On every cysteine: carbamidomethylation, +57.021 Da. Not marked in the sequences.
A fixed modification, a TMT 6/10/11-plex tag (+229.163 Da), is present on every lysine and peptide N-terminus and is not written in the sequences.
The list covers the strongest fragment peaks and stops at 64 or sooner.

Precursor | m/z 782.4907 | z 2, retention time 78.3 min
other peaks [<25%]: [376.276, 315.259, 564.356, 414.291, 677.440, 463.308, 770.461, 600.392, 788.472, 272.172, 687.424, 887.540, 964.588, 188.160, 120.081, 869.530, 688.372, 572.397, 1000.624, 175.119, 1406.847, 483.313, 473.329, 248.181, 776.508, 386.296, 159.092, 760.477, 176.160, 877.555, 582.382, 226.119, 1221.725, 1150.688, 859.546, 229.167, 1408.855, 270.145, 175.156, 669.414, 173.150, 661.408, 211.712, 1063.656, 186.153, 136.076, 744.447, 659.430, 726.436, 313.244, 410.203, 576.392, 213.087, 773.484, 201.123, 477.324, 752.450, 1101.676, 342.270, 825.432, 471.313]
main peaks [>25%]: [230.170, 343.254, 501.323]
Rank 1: LASVSTVLTSK
Confidence: possible, 50%
Other contenders: IASVSTVLTSK (possible, 50%)
Measured neutral mass: 1562.967 Da
Labelled peaks (best match): y1 = 376.276 | y2 = 463.308 | y3 = 564.356 | y4 = 677.440 | y5 = 776.508 | y6 = 877.555 | y7 = 964.588 | y8 = 1063.656 | y9 = 1150.688 | y10 = 1221.725 | b1 = 343.254 | b2 = 414.291 | b3 = 501.323 | b4 = 600.392 | b5 = 687.424 | b6 = 788.472 | b7 = 887.540 | b8 = 1000.624 | b9 = 1101.676 | y4-H2O = 659.430 | y6-H2O = 859.546 | b3-H2O = 483.313 | b4-H2O = 582.382 | b5-H2O = 669.414 | b6-H2O = 770.461 | b7-H2O = 869.530 | a1 = 315.259 | a2 = 386.296 | a3 = 473.329 | a4 = 572.397 | a6 = 760.477 | precursor-H2O++ = 773.484 | TV internal = 201.123 | intact tag = 230.170

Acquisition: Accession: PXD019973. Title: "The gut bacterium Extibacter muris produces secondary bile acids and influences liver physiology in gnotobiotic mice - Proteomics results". Sample: Mus musculus. Recorded for this sample: material: liver. Protease: trypsin. MS/MS acquired on Q Exactive HF.